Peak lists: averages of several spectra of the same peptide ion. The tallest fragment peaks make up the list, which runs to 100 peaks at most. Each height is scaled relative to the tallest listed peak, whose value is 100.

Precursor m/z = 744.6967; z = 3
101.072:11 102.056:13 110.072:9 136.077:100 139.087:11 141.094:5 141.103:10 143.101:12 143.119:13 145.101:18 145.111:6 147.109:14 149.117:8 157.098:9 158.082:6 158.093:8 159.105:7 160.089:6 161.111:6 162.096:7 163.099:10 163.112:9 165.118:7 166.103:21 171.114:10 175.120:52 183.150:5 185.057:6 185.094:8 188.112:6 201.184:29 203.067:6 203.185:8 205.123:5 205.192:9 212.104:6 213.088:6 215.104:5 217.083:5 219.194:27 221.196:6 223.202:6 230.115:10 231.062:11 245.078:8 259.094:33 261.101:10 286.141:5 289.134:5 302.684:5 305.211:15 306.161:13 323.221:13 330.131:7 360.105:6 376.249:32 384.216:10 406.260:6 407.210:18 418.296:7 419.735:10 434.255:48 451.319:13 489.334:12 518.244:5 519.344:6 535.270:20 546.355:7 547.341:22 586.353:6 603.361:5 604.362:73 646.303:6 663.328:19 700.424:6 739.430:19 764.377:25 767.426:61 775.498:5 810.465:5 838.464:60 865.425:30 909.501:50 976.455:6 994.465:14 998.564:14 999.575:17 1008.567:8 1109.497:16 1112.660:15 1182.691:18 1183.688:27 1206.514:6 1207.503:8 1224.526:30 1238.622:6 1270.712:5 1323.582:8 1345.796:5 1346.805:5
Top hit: (+304.21)-ELGYAAVDDETTQQTMR (firm, 99%)
Modified residues: an iTRAQ 8-plex tag on the N-terminus | Elemental formula: C86[13C]7H150N25[15N]O35S | Matched intensity: 61% | Backbone bonds with an ion: 16 of 16 | Source protein: Threonine synthase (thrC, P00934) | Organism: Escherichia coli
Fragment assignments:
- 101.072: immonium Q
- 102.056: immonium E
- 136.077: immonium Y
- 143.119: internal LG-CO
- 158.093: y1-NH3
- 171.114: internal LG
- 175.120: y1
- 203.067: internal DD-CO
- 212.104: internal TQ-H2O
- 215.104: internal VD
- 217.083: internal DE-CO
- 230.115: internal TQ
- 231.062: internal DD
- 245.078: internal DE
- 286.141: internal AVD
- 289.134: y2-NH3
- 305.211: whole tag
- 306.161: y2
- 330.131: internal VDD
- 360.105: internal DDE
- 406.260: a1
- 407.210: y3
- 434.255: b1
- 518.244: y4-NH3
- 519.344: a2
- 535.270: y4
- 547.341: b2
- 586.353: b3-H2O
- 604.362: b3
- 646.303: y5-NH3
- 663.328: y5
- 739.430: a4
- 764.377: y6
- 767.426: b4
- 810.465: a5
- 838.464: b5
- 865.425: y7
- 909.501: b6
- 976.455: y8-H2O
- 994.465: y8
- 1008.567: b7
- 1109.497: y9
- 1206.514: y10-H2O
- 1207.503: y10-NH3
- 1224.526: y10
- 1238.622: b9
- 1323.582: y11

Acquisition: Sample species: Escherichia coli. Frag. method: HCD.